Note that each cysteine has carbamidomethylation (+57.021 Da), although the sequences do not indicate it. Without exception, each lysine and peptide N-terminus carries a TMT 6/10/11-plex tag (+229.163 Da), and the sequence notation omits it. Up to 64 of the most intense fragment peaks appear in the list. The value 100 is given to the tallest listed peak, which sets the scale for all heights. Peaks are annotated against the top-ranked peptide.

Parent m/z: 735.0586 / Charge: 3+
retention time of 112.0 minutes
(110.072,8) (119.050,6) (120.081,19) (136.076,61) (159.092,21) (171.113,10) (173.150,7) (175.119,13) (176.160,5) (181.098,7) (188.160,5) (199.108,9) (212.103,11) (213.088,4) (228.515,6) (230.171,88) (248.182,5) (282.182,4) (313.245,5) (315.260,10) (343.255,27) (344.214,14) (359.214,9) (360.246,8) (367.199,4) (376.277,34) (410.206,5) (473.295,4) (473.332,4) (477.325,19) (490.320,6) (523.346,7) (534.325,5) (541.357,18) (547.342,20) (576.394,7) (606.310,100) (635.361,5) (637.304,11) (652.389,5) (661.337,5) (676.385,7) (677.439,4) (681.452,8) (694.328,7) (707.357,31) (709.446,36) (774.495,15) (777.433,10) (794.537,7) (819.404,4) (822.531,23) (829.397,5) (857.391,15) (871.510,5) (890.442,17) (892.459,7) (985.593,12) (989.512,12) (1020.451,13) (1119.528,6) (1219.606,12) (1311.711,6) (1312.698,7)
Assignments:
ion	m/z
imm. Y	136.076
tag ion	230.171
b1	359.214
y1	376.277
int. PNPT	410.206
y2	477.325
y8-NH3 2+	534.325
y3	576.394
b3	637.304
y4	677.439
b4	694.328
y5	774.495
a5	829.397
b5	857.391
y6-NH3	871.510
y7	985.593
b6	1020.451
b7	1119.528
Peptide: EYN(+0.98)GYYVVPNPTVTK
ID confidence: 0.98
PTMs: deamidation on N3
Precursor mass error: -3.4 ppm
Intensity explained: 36%
Bond coverage: 12 of 14
Protein match: Phosphoribomutase (PRM15, Q03262)
Residues: 482-496
Neutral mass: 2202.154 Da
Order taken from the database: Y2-N3, P9-N10

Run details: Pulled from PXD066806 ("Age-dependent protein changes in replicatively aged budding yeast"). Taxonomy: Saccharomyces cerevisiae. Experimental condition: strain: BY4743 (diploid); material: isolated nuclei. The peptides come from proteins digested with trypsin. The mass spectrometer was Q Exactive.